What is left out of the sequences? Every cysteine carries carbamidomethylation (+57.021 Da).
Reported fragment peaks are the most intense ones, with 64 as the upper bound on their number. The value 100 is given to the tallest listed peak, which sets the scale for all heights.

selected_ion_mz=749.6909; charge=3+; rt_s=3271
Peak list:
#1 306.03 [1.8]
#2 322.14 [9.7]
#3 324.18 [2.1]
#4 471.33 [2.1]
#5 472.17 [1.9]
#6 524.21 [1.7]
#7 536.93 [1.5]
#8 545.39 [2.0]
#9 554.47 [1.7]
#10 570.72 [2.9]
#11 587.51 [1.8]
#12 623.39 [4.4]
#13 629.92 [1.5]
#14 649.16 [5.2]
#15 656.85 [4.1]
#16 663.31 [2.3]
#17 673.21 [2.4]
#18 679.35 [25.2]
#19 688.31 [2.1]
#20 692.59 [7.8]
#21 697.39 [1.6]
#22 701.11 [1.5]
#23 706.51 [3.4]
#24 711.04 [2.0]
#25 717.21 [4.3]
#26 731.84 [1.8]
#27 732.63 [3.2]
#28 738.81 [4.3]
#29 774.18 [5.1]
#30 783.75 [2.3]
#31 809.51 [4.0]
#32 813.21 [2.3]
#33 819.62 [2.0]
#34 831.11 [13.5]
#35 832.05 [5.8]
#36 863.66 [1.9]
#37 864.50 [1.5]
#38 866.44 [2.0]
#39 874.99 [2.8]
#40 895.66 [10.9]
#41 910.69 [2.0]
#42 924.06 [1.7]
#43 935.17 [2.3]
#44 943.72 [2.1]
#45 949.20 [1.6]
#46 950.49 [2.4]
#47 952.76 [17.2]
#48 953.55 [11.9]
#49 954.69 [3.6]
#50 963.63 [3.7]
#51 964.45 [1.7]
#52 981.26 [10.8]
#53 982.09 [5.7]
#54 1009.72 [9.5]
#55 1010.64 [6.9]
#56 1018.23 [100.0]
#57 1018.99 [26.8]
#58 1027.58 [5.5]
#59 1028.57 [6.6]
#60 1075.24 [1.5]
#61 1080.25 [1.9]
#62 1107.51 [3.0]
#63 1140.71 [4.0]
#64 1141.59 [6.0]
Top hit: VIMNENYSRPSFWVSDFR
Certainty: 99%
Molecular formula: C102H147N27O29S; Theoretical neutral mass: 2246.0579 Da; Error: -3.1 ppm; Backbone bonds with an ion: 11 of 17; Protein: Uncharacterized protein (Tb11.01.0500, Q384L5); Taxon: Trypanosoma brucei
Annotation: 322.14 [y2 +FR] | 623.39 [y5 +VSD] | 809.51 [y6 +W] | 1140.71 [y9 +PSF] | 649.16 [y10 2+ +R] | 692.59 [y11 2+ +S] | 774.18 [y12 2+ +Y] | 831.11 [y13 2+ +N] | 895.66 [y14 2+ +E] | 952.76 [y15 2+ +N] | 1018.23 [y16 2+ +M] | 679.35 [y16 3+] | 1107.51 [b9] | 813.21 [b13 2+] | 963.63 [b16 2+ +VSD]

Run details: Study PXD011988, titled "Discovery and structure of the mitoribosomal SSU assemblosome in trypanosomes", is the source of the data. The sample analysed here came from Trypanosoma brucei brucei TREU927. Sample details: strain: TREU927; material: affinity-purified mitoribosomal small subunit assembly intermediate. Digest: trypsin. Run on LTQ Orbitrap Elite. Fragment m/z values are accurate only to about 0.5.